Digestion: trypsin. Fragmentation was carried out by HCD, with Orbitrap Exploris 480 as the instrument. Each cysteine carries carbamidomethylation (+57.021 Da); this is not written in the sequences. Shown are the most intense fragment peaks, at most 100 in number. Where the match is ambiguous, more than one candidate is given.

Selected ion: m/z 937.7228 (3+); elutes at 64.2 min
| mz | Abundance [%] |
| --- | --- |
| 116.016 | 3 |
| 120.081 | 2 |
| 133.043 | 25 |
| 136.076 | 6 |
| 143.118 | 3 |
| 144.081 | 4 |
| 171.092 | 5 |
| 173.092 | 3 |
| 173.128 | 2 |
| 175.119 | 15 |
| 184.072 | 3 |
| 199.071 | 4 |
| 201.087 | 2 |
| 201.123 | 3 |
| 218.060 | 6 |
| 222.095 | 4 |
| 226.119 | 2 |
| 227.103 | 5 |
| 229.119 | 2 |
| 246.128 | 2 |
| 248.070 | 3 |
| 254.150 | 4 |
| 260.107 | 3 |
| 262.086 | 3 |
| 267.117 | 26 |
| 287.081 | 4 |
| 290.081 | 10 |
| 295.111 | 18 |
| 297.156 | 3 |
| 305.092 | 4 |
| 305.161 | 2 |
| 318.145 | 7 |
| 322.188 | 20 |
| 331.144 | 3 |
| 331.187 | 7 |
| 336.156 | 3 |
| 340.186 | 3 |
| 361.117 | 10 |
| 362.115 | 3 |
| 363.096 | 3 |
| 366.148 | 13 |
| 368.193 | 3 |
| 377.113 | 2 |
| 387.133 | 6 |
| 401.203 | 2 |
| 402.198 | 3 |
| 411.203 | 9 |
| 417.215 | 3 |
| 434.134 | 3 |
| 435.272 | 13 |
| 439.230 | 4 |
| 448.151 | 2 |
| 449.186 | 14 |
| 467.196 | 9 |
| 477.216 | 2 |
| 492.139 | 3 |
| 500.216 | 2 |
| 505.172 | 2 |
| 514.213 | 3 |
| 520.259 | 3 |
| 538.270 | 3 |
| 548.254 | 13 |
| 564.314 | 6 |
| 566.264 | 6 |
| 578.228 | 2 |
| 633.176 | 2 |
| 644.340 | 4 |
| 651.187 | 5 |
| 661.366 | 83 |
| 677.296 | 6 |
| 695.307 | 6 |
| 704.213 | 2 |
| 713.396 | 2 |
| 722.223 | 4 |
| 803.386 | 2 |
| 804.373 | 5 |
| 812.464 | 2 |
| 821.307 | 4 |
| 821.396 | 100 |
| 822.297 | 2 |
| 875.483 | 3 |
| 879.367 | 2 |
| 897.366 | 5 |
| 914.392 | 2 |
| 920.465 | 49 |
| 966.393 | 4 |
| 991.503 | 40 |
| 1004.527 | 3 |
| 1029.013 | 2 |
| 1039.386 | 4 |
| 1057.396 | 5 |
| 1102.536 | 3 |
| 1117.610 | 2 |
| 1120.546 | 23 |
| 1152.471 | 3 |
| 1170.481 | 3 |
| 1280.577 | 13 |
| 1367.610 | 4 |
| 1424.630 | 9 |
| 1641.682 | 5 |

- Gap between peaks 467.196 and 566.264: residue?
  The match is valine (V): gap 99.068, residue mass 99.068.

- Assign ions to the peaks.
  175.119 is y1 +R | 322.188 is y2 +F | 435.272 is y3 +I | 564.314 is y4 +E | 661.366 is y5 +P | 331.187 is y5 2+ | 821.396 is y6 +C | 411.203 is y6 2+ | 920.465 is y7 +V | 991.503 is y8 +A | 1120.546 is y9 +E | 1280.577 is y10 +C | 1367.610 is y11 +S | 1424.630 is y12 +G | 1641.682 is y14 +GC | 295.111 is b2 +MY | 366.148 is b3 +A | 467.196 is b4 +T | 566.264 is b5 +V | 695.307 is b6 +E | 897.366 is b8 +SD | 1057.396 is b9 +C | 1170.481 is b10 +I | 305.161 is y2-NH3 | 644.340 is y5-NH3 | 803.386 is y6-H2O | 804.373 is y6-NH3 | 402.198 is y6-H2O 2+ | 1102.536 is y9-H2O | 449.186 is b4-H2O | 548.254 is b5-H2O | 677.296 is b6-H2O | 1039.386 is b9-H2O | 1152.471 is b10-H2O | 267.117 is a2 | 538.270 is a5 | 173.092 is internal-AT | 173.128 is internal-TV-CO | 201.087 is internal-EA | 201.123 is internal-TV | 218.060 is internal-GC | 227.103 is internal-PE | 229.119 is internal-VE | 248.070 is internal-SC | 260.107 is internal-VC | 262.086 is internal-CE-CO | 287.081 is internal-CGS-H2O | 290.081 is internal-CE | 305.092 is internal-CGS | 318.145 is internal-YAT-H2O | 331.144 is internal-CIG | 336.156 is internal-YAT | 340.186 is internal-PEI | 361.117 is internal-CEA | 362.115 is internal-GCGS | 363.096 is internal-SDC | 377.113 is internal-SCE | 387.133 is internal-CPE | 401.203 is internal-ATVE | 434.134 is internal-GSCE | 448.151 is internal-SCEA | 492.139 is internal-ESDC | 500.216 is internal-CPEI | 120.081 is Imm-F | 133.043 is Imm-C(cam) | 136.076 is Imm-Y

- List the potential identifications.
  MYATVESDCIGCGSCEAVCPEIFR
Match confidence: confident, 99%

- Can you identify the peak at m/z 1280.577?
  At m/z 1280.577: y10, corresponding to the last 10 residues (CEAVCPEIFR), charge 1+.

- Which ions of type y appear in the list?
  y1, y2, y3, y4, y5, y6, y7, y8, y9, y10, y11, y12 and y14.

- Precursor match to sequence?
  The calculated m/z comes out at 937.7232, for an error of -0.4 ppm.